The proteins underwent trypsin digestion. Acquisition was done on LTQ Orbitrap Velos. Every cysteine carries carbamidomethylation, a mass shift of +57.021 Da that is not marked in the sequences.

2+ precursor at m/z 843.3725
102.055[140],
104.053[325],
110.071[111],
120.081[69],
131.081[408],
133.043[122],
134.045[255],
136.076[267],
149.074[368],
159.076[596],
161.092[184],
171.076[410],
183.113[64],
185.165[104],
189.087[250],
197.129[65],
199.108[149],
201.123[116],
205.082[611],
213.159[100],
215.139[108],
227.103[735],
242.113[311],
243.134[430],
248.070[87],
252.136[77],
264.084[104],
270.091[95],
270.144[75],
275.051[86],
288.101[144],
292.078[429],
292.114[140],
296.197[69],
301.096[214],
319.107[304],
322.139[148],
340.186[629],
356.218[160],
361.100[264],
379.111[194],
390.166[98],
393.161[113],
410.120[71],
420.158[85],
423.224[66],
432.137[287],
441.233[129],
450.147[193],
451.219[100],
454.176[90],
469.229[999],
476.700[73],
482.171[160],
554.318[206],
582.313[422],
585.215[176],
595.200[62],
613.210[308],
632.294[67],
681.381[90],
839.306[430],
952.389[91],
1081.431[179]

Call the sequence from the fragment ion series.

The 2+ precursor ion, m/z 843.3725, has neutral mass 1684.730 Da.

y ions read from the C-terminal end; the starting point is water plus a proton (19.018):
y1 134.045: +115.027 = D
y2 205.082: +71.037 = A
y3 292.114: +87.032 = S
y4 393.161: +101.047 = T
MH+ minus the last y ion: 1292.58 = a gap, not read here

Take a proton (1.007) as the start and read the b series from the N-terminus:
b2 292.078: +291.071 = a gap that may be C(+57.02) + M (this step gives no order)
b3 379.111: +87.033 = S
b4 450.147: +71.036 = A
b5 613.210: +163.063 = Y
b7 839.306: +226.096 = a gap that may be E + P (this step gives no order)
b8 952.389: +113.083 = L/I
b9 1081.431: +129.042 = E

Across the two ladders, b 1081.431 to the complement of y 393.161: 212.15 = a gap that may be L/I + V (this step gives no order)

Putting the steps together: <gap 291.071>SAY<gap 226.096>LE<gap 212.15>TSAD. This is not a full sequence. L stands for leucine or isoleucine, which have the same mass.

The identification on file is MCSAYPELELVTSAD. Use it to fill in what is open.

Gap 291.071 -> MC[+57.0215] (291.071)
Gap 226.096 -> PE (226.095)
Gap 212.15 -> LV (212.152)
Peptide mass: 1684.732 Da (calculated).

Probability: 99%
Annotated peaks: 102.055 = immonium E, 104.053 = immonium M, 133.043 = immonium C(cam), 134.045 = y1, 136.076 = immonium Y, 205.082 = y2, 264.084 = a2, 292.078 = b2, 292.114 = y3, 301.096 = int. CSA-H2O, 319.107 = int. CSA, 322.139 = int. SAY, 340.186 = int. PEL, 356.218 = int. LEL, 361.100 = b3-H2O, 379.111 = b3, 390.166 = int. YPE, 393.161 = y4, 432.137 = b4-H2O, 450.147 = b4, 469.229 = int. PELE, 482.171 = int. CSAY, 582.313 = int. PELEL, 585.215 = a5, 595.200 = b5-H2O, 613.210 = b5, 681.381 = int. PELELV, 839.306 = b7, 952.389 = b8, 1081.431 = b9